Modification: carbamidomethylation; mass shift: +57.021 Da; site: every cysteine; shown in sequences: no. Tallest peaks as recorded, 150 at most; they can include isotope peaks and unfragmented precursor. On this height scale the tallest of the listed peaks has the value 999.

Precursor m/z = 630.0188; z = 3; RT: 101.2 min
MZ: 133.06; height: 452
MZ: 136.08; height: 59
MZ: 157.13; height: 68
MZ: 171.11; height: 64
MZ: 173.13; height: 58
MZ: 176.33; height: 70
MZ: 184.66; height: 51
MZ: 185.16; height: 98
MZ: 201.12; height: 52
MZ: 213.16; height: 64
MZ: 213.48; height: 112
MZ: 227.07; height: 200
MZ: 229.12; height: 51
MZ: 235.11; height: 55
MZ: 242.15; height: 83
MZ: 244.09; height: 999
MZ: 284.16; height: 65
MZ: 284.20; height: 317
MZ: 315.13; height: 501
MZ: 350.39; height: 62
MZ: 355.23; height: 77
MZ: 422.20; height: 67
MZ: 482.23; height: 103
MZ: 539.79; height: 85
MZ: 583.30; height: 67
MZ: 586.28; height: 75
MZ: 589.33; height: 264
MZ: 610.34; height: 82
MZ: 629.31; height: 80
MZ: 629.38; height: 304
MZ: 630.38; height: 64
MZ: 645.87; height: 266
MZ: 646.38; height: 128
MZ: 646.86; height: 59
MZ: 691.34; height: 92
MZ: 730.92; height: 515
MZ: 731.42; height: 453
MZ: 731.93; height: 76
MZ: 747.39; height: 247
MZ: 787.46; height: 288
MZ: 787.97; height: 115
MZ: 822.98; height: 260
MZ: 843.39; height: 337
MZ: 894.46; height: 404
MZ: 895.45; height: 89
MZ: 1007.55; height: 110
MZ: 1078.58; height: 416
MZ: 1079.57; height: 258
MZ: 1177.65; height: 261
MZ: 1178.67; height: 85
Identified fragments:
imm(Y): 136.08
internal IG: 171.11
internal LV-CO: 185.16
internal LV: 213.16
b(2)-NH3: 227.07
internal AIG: 242.15
b(2): 244.09
internal IGL: 284.20
b(3): 315.13
internal AIGL: 355.23
y(4): 482.23
y(9)++: 539.79
y(10)++: 589.33
y(5): 610.34
y(11)++: 645.87
y(13)++: 730.92
y(13)++ 13C: 731.42
y(13)++ 13C2: 731.93
y(6): 747.39
y(14)++: 787.46
y(14)++ 13C: 787.97
y(15)++: 822.98
y(7): 894.46
y(8): 1007.55
y(9): 1078.58
y(10): 1177.65
Rank 1: DQAIGLLVAIFHKYSGR (99%)
Modifications: none
Precursor mass error: -1.1 ppm
Bonds covered: 11 of 16
Species: Homo sapiens

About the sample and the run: This one is from Homo sapiens. Experimental condition: material: lung tissue; clinical group: lung adenocarcinoma tumor; method: nanoLC-MS/MS, Q Exactive Plus, data-dependent, label-free. Fragmentation mode: HCD.